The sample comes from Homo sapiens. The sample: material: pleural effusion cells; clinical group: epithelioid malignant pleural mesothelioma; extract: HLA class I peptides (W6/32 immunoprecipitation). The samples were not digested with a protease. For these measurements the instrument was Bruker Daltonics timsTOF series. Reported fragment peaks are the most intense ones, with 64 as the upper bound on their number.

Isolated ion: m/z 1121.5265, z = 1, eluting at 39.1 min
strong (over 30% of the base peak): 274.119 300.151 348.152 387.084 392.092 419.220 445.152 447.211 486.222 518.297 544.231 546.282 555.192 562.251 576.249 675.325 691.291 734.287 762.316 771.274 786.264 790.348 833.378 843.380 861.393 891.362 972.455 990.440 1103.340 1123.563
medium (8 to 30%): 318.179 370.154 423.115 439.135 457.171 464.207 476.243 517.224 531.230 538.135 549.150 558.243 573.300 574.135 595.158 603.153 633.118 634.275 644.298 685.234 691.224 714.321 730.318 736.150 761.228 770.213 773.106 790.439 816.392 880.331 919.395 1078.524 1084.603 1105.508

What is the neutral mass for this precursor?
The neutral mass is 1120.519 Da, from (m/z − 1.00728) × 1.

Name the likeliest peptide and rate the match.
1) VEAFVEDAEL (99%)

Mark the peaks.
- b9, 990.440
- y5, 576.249
- b8, 861.393
- b6, 675.325
- b4, 447.211
- b8-H2O, 843.380
- b7, 790.348
- b5, 546.282
- a4, 419.220
- a5, 518.297
- internal-EAF, 348.152
- internal-EDAE, 445.152
- b3, 300.151
- internal-AFV, 318.179
- y5-H2O, 558.243

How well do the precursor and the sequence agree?
Compared with the calculated m/z (1121.5361), the error amounts to -8.6 ppm.

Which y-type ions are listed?
y5.

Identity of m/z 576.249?
m/z 576.249 is due to y5, that is, the last 5 residues (EDAEL), charge 1+.

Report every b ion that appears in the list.
b3, b4, b5, b6, b7, b8 and b9.